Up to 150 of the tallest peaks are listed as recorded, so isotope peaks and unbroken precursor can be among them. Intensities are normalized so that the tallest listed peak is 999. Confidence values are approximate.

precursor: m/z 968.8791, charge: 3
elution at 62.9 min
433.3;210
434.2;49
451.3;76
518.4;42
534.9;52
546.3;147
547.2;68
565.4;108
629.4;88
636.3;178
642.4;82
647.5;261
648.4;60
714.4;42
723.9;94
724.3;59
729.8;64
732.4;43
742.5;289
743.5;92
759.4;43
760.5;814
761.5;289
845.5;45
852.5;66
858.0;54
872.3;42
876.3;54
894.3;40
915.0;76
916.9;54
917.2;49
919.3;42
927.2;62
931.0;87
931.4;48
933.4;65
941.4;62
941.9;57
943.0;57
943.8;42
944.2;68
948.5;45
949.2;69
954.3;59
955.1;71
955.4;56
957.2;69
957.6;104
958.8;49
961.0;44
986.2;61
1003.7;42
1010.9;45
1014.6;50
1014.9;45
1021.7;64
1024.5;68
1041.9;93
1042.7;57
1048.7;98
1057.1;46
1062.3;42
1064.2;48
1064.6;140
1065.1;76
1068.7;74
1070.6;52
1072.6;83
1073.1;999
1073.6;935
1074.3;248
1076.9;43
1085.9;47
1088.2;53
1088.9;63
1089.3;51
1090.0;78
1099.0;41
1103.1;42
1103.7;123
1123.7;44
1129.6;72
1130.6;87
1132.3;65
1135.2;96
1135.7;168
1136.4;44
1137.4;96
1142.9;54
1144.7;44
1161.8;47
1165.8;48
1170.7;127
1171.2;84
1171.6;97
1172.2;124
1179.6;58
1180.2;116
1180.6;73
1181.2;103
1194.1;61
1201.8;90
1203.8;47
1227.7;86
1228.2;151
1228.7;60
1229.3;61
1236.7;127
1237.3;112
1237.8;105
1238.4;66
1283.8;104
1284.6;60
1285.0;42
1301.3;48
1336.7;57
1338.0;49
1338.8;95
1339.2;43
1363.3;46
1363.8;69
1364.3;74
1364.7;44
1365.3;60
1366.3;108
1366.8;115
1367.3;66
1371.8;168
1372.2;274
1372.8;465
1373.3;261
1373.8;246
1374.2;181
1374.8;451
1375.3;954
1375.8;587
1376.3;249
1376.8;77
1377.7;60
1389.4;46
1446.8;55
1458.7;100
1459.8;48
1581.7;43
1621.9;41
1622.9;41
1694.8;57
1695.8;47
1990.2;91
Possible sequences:
- [TMTpro]-QITIPSQEQEYSQK[TMTpro]ANK[TMTpro] (prob. 0.99)
PTMs: a TMTpro tag on the N-terminus, a TMTpro tag on K14 and a TMTpro tag on K17; Theoretical neutral mass: 2903.6174 Da; Precursor mass error: -0.7 ppm; Share of listed intensity explained: 30%; Cleavages seen: 12 of 16; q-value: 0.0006
Peak assignments: 451.3 = y1; 565.4 = y2; 636.3 = y3; 1068.7 = y4; 1283.8 = y6; 642.4 = y6^2+; 1446.8 = y7; 723.9 = y7^2+; 917.2 = y10^2+; 1073.1 = y13^2+; 1180.2 = y15^2+; 1236.7 = y16^2+; 433.3 = b1; 546.3 = b2; 647.5 = b3; 760.5 = b4; 1072.6 = b7; 1201.8 = b8; 1458.7 = b10; 1621.9 = b11; 1135.2 = b14^2+; 1170.7 = b15^2+; 629.4 = b3-H2O; 742.5 = b4-H2O; 518.4 = a2; 1227.7 = b16^2+ or y16-H2O^2+; 434.2 = b1 isotope; 547.2 = b2 isotope; 648.4 = b3 isotope; 761.5 = b4 isotope; 1459.8 = b10 isotope; 1622.9 = b11 isotope

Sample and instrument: This one is from Macaca mulatta. Conditions of this sample: run type: fraction series; material: seminal fluid; mixed conditions: pre-THC, moderate THC, heavy THC and post-discontinuation samples plus pooled reference. Digestion was done with trypsin. MS instrument: Orbitrap Fusion. Fragment tolerance: 0.5 m/z.